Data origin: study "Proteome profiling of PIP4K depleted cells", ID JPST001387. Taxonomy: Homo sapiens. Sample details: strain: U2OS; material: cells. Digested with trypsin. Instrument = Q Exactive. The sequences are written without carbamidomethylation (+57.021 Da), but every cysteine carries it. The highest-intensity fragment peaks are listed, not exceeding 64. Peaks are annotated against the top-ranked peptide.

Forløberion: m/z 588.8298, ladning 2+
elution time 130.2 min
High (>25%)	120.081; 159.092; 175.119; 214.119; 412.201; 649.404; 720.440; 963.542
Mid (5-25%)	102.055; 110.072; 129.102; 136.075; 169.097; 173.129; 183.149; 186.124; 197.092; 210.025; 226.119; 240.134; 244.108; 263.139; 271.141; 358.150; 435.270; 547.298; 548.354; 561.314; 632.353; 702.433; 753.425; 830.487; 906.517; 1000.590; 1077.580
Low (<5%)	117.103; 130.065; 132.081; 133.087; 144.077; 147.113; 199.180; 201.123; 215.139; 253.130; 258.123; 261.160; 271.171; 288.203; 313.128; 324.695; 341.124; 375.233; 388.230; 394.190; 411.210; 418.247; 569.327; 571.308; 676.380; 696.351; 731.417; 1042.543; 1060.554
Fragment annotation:
175.119	y1
288.203	y2
435.270	y3
548.354	y4
649.404	y5
720.440	y6
906.517	y7
963.542	y8
1077.580	y9
214.119	b2
271.141	b3
418.247	y3-NH3
702.433	y6-H2O
1060.554	y9-NH3
197.092	b2-NH3
253.130	b3-H2O
186.124	a2
215.139	TL internal
244.108	GW internal
258.123	WA internal
261.160	LF internal
358.150	NGW internal
120.081	immonium F
159.092	immonium W
Rank 1: VNGWATLFLR (near certain, 99%)
Modifications: none
Molecular formula: C56H85N15O13
Monoisotopic mass: 1175.6451 Da
Precursor error: -0.1 ppm
Cleavages seen: 9 of 9
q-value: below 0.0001
Source protein: Integrin alpha-3 (ITGA3, P26006)
Protein positions: 950-959
Species: Homo sapiens